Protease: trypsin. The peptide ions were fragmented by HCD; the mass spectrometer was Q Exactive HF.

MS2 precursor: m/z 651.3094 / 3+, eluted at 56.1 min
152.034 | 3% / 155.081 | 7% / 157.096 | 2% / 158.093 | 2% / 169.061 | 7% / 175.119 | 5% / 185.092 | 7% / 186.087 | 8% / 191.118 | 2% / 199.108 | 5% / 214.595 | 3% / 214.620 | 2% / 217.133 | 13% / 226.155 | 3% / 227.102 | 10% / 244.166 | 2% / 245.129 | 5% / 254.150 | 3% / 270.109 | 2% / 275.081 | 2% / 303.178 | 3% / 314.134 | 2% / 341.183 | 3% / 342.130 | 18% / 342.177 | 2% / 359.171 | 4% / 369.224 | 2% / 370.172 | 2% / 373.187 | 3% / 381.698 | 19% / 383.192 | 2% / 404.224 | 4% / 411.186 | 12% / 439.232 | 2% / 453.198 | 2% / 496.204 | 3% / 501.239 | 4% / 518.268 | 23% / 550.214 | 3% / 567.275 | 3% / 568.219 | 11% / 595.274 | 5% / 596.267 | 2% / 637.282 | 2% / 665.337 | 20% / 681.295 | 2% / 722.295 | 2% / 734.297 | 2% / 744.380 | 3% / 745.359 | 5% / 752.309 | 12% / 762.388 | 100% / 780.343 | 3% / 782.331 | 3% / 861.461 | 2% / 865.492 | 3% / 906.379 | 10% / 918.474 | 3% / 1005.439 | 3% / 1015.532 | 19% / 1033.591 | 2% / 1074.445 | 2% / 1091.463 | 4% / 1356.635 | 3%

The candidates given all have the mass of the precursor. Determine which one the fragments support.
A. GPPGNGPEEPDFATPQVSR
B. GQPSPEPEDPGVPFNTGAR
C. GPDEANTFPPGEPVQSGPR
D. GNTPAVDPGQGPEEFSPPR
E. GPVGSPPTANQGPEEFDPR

Answer: B
Number of matched b and y ions: 2 for A, 14 for B, 3 for C, 3 for D and 3 for E.

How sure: firm, 99%
Identified fragments:
* 762.388 = y(7)
* 518.268 = y(5)
* 665.337 = y(6)
* 381.698 = y(7)(2+)
* 1015.532 = y(10)
* 342.130 = PED internal
* 217.133 = PF-CO internal
* 411.186 = PSPE internal
* 227.102 = PE internal
* 186.087 = b(2)
* 169.061 = b(2)-NH3
* 155.081 = PG internal
* 185.092 = PS internal
* 245.129 = PF internal
* 175.119 = y(1)
* 199.108 = PE-CO internal
* 745.359 = y(7)-NH3
* 595.274 = PEDPGV internal
* 1091.463 = b(11)
* 359.171 = PFN internal
* 404.224 = y(4)
* 501.239 = y(5)-NH3
* 496.204 = PEDPG internal
* 254.150 = PGV internal
* 303.178 = y(3)
* 918.474 = y(9)
* 744.380 = y(7)-H2O
* 373.187 = y(7)-NH3(2+)
* 861.461 = y(8)
* 314.134 = SPE internal
* 596.267 = b(6)
* 637.282 = PSPEPE internal
* 453.198 = PEPE internal
* 157.096 = GV internal
* 270.109 = DPG internal
* 158.093 = a(2)
* 370.172 = b(4)
* 1074.445 = b(11)-NH3
* 342.177 = a(4)